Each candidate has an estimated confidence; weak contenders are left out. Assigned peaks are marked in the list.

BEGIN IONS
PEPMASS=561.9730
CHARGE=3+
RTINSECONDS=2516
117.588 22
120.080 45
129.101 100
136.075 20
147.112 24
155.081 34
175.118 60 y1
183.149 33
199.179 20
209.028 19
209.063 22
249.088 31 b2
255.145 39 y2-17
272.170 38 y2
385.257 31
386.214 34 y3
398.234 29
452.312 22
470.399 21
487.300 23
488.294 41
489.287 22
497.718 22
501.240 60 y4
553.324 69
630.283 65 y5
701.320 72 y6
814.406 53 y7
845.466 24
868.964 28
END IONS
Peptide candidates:
- M(ox)TAVKPILLAEDNPR (prob. 0.99)
Formula: C73H126N20O23S

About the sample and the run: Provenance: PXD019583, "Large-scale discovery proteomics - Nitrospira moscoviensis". Sampled organism(s): Nitrospira moscoviensis. Experimental condition: run type: fraction series; strain: M-1; genome: NZ_CP011801.1; material: cells; medium: NOB mineral salts medium with nitrite; setting: membrane bioreactor, steady state; extract: soluble protein fraction, high pH reversed-phase fractionated; fraction: high pH fraction 5. Protease for the digest: trypsin. Measurements were performed with Q Exactive as the instrument.